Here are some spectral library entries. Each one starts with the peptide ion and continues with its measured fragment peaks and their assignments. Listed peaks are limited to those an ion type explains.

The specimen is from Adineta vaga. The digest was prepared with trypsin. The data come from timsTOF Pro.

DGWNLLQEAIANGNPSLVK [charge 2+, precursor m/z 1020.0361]
358.150 [57] [GWN internal]
359.137 [78] [b3]
359.271 [77] [y3]
473.179 [137] [b4]
543.352 [460] [y5]
558.268 [249] [a5]
569.234 [107] [b5-NH3]
586.265 [632] [b5]
657.395 [126] [y6]
671.352 [121] [a6]
682.321 [244] [b6-NH3]
699.347 [625] [b6]
714.417 [272] [y7]
810.436 [75] [y8-H2O]
827.404 [286] [b7]
828.456 [306] [y8]
840.953 [88] [y16++]
899.493 [715] [y9]
939.424 [109] [b8-NH3]
956.446 [301] [b8]
1009.471 [66] [b9-H2O]
1012.581 [395] [y10]
1027.483 [444] [b9]
1083.612 [188] [y11]
1140.561 [107] [b10]
1195.632 [102] [y12-NH3]
1212.654 [234] [y12]
1340.713 [105] [y13]
1453.797 [180] [y14]
2039.050 [999] [parent]
Certainty: almost certain, 99%

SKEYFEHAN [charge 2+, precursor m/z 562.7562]
277.117 [56] [FE internal]
324.130 [57] [y3-NH3]
327.167 [146] [b3-H2O]
338.147 [125] [EHA internal]
341.159 [278] [y3]
345.179 [281] [b3]
414.179 [47] [FEH internal]
440.186 [66] [EYF internal]
452.194 [103] [y4-H2O]
461.213 [133] [b7++]
470.199 [116] [y4]
510.236 [68] [y8-H2O++]
519.237 [185] [y8++]
553.743 [98] [parent-H2O++]
554.250 [132] [parent-H2O++ 13C]
568.281 [37] [KEYF internal]
569.223 [83] [EYFE internal]
617.269 [313] [y5]
655.307 [83] [b5]
763.299 [52] [y6-NH3]
766.349 [66] [b6-H2O]
780.333 [528] [y6]
784.352 [182] [b6]
893.413 [269] [a7]
909.374 [999] [y7]
921.412 [183] [b7]
1124.503 [891] [parent]
Certainty: almost certain, 99%

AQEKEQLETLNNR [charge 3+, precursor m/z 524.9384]
289.162 [86] [y2]
386.177 [64] [y3-NH3]
403.206 [304] [y3]
516.289 [427] [y4]
568.272 [118] [b5-H2O]
586.285 [149] [b5]
599.330 [93] [y5-H2O]
600.317 [166] [y5-NH3]
617.336 [999] [y5]
622.837 [106] [y10++]
686.348 [69] [a6]
687.354 [86] [y11++]
714.339 [470] [b6]
728.368 [214] [y6-H2O]
746.379 [748] [y6]
809.406 [150] [b7-H2O]
827.423 [146] [b7]
859.458 [245] [y7]
956.464 [84] [b8]
969.509 [110] [y8-H2O]
1483.743 [296] [y12-H2O]
1501.768 [51] [y12]
Certainty: almost certain, 99%

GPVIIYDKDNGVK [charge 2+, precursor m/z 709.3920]
254.150 [95] [b3]
339.239 [96] [a4]
367.235 [106] [b4]
417.248 [46] [y4]
452.324 [66] [a5]
480.317 [61] [b5]
514.259 [14] [y5-H2O]
532.273 [51] [y5]
615.382 [13] [a6]
643.341 [14] [y6-NH3]
643.383 [15] [b6]
660.367 [96] [y6]
700.384 [14] [parent-H2O++]
700.879 [29] [parent-NH3++]
757.382 [21] [y7-H2O]
758.375 [15] [y7-NH3]
758.409 [17] [b7]
775.396 [152] [y7]
938.456 [400] [y8]
1001.528 [35] [b9]
1051.542 [333] [y9]
1147.599 [12] [y10-NH3]
1164.627 [292] [y10]
1172.596 [28] [b11]
1263.697 [17] [y11]
1264.699 [20] [y11 13C]
1271.659 [17] [b12]
1360.750 [43] [y12]
1417.768 [999] [parent]
Certainty: almost certain, 99%

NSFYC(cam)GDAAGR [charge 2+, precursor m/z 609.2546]
303.176 [20] [y3]
331.139 [98] [b3-H2O]
332.124 [31] [b3-NH3]
333.089 [22] [C(cam)GD internal]
349.152 [151] [b3]
353.652 [11] [y7++]
374.216 [124] [y4]
398.171 [10] [SFY internal]
471.172 [23] [FYC(cam) internal]
484.220 [11] [a4]
489.241 [40] [y5]
495.188 [14] [b4-NH3]
508.717 [39] [y9++]
512.212 [25] [b4]
529.238 [17] [y6-NH3]
546.263 [440] [y6]
600.247 [23] [parent-H2O++]
655.216 [11] [b5-NH3]
706.293 [999] [y7]
852.334 [26] [y8-NH3]
869.357 [963] [y8]
998.408 [16] [y9-H2O]
1016.427 [300] [y9]
1103.457 [24] [y10]
Certainty: almost certain, 99%